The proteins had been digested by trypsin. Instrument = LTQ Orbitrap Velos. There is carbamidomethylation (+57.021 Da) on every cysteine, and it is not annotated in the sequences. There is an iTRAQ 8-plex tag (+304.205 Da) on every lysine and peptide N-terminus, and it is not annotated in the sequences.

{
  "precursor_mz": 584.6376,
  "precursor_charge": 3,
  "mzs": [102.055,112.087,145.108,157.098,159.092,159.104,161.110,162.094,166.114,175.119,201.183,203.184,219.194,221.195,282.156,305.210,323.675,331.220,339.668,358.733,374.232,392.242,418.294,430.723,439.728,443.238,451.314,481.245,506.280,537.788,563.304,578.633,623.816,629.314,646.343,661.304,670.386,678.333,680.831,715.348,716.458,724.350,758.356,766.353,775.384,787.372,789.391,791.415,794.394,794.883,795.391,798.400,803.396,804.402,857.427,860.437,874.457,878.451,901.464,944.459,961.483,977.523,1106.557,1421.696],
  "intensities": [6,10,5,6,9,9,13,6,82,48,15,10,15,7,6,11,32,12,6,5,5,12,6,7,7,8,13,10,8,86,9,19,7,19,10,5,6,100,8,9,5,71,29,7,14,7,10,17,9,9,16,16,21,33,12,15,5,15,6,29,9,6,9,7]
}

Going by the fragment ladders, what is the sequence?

Converting the precursor at m/z 584.6376 (3+) to neutral mass gives 1750.891 Da.

y-ion ladder, read starting at the C-terminus, from H2O plus a proton (19.018):
y1 175.119: +156.101 = R
y2 331.220: +156.101 = R
y4 646.343: +315.123 = a gap consistent with E + W
y5 775.384: +129.041 = E
y6 874.457: +99.073 = V
y7 961.483: +87.026 = S
From the last y ion up to MH+: 790.42 = a gap of unknown composition

b series, N-terminal end first, starting from the mass of a proton (1.007):
b1 392.242: +391.235 = S with the terminal +304.21
b2 506.280: +114.038 = N
b3 563.304: +57.024 = G
b4 678.333: +115.029 = D
b5 791.415: +113.082 = L/I
b6 878.451: +87.036 = S
b7 977.523: +99.072 = V
b8 1106.557: +129.034 = E
b10 1421.696: +315.139 = a gap consistent with E + W
Remaining mass between the last b ion and MH+ - H2O: 312.19 = possibly R + R

So far the sequence reads SNGDLSVE<gap 315.139>RR, with masses in place of the unread parts. Leu and Ile weigh the same, so both are written L.

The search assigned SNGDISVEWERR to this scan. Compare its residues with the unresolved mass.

WE weighs 315.122, for the gap of 315.139.
Total: 1750.891 Da calculated, 1750.891 Da from the precursor.

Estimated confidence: almost certain
Fragment matches: 175.119 y1; 331.220 y2; 166.114 y2(2+); 646.343 y4; 323.675 y4(2+); 775.384 y5; 874.457 y6; 961.483 y7; 481.245 y7(2+); 537.788 y8(2+); 623.816 y10(2+); 680.831 y11(2+); 392.242 b1; 506.280 b2; 563.304 b3; 678.333 b4; 791.415 b5; 878.451 b6; 977.523 b7; 1106.557 b8; 1421.696 b10; 789.391 b11(2+); 443.238 y3-NH3; 629.314 y4-NH3; 758.356 y5-NH3; 857.427 y6-NH3; 944.459 y7-NH3; 661.304 b4-NH3; 860.437 b6-H2O; 578.633 prec-H2O(3+); 102.055 imm. E; 112.087 imm. R-NH3; 159.092 imm. W; 305.210 intact tag